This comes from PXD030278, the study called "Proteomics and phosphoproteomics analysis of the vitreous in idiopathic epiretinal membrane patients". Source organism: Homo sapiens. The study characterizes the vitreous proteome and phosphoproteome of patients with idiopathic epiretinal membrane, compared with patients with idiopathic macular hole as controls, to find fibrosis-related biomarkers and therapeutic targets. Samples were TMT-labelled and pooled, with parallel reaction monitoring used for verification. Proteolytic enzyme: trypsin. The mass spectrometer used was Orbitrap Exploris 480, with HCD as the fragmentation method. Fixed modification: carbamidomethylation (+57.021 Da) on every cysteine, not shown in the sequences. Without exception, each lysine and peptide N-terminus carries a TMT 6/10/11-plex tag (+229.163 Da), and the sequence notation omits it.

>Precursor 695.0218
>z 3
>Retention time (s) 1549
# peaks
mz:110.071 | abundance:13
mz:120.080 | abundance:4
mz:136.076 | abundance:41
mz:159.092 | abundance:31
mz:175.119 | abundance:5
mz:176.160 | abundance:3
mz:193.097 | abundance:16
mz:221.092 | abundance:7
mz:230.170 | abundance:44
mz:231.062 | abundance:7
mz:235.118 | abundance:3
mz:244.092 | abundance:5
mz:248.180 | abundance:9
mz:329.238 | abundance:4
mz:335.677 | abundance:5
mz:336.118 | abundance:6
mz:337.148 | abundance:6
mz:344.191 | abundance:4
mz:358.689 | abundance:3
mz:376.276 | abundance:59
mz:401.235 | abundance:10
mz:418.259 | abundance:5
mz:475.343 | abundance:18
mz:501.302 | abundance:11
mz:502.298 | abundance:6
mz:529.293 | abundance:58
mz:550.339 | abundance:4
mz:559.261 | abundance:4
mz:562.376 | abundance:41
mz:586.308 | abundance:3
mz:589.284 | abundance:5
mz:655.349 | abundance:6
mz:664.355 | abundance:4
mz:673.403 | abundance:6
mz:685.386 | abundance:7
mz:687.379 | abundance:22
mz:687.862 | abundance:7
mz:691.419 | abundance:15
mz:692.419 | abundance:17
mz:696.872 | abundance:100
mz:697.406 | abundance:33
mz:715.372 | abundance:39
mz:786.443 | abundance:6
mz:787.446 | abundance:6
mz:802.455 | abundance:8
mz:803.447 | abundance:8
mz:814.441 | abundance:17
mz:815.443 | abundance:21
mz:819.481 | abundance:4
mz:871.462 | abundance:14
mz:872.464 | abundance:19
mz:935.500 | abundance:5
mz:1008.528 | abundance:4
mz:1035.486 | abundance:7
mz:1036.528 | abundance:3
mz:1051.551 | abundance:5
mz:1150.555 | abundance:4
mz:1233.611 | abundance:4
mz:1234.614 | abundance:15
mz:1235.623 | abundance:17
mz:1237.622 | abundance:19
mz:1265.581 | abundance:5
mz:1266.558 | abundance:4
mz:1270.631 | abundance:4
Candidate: GNQWVGYDDQESVK 0.99
Mods: only the fixed ones | Chemical formula: C86[13C]8H141N21[15N]2O30 | Mass error: +0.6 ppm | Matched intensity: 54% | Cleavages seen: 10 of 13 | Taxon: Homo sapiens | Precursor neutral mass: 2082.044 Da | Order not fixed by the main ion series: G1-N2, Y7-D9
Matched peaks: y(1) 376.276, b(3) 529.293, tag ion 230.170, immonium Y 136.076, y(3) 562.376, b(4) 715.372, immonium W 159.092, a(4) 687.379, y(2) 475.343, b(5) 814.441, GY-CO internal 193.097, y(4) 691.419, b(6) 871.462, a(3) 501.302, b(2) 401.235, y(5)-NH3 802.455, DD internal 231.062, GY internal 221.092, y(4)-H2O 673.403, GYD internal 336.118, a(5) 786.443, DQ internal 244.092, y(5) 819.481